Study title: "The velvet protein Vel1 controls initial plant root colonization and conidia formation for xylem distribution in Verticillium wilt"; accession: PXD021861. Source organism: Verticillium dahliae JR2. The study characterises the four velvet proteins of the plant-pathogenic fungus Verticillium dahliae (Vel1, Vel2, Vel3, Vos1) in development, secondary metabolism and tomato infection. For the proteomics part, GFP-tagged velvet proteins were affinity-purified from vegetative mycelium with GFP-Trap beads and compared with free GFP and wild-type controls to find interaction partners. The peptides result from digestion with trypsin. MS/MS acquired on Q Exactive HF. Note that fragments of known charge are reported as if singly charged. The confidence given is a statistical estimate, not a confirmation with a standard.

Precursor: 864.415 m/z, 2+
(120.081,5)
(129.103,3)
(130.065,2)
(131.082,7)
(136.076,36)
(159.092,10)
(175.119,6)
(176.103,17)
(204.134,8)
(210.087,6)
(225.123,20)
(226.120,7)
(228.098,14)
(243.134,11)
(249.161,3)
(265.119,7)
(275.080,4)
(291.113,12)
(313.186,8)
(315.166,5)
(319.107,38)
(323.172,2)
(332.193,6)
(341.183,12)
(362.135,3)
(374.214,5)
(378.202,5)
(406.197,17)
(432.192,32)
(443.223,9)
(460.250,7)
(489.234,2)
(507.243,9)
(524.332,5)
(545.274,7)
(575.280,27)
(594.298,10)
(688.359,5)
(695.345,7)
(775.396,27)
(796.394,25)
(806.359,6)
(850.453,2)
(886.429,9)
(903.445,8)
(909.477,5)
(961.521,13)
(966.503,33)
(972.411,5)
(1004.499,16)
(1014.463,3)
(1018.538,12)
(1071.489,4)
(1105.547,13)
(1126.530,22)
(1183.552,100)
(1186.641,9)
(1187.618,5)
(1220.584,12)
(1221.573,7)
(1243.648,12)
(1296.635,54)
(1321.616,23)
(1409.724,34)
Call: [+57.0215]-TC[+57.0215]LLGC[+57.0215]GITTGYGAAR
Probability correct: 85%
Modified residues: carbamidomethylation on the N-terminus, carbamidomethylation on C2 and carbamidomethylation on C6; Intensity explained: 51%; Bonds covered: 11 of 15; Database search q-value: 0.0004; Protein: S-(hydroxymethyl)glutathione dehydrogenase (BJF96_g2652, A0A2J8FS23); Protein's organism: Verticillium dahliae; Residues the ladder does not order: T1-C2, G11-Y12, G13-A15
Marked peaks: 131.082: a1; 136.076: imm. Y; 175.119: y1; 275.080: int(GC[+57.0215]G); 291.113: a2; 319.107: b2; 374.214: y4; 432.192: b3; 545.274: b4; 594.298: y6; 695.345: y7; 796.394: y8; 909.477: y9; 966.503: y10; 1126.530: y11; 1183.552: y12; 1296.635: y13; 1409.724: y14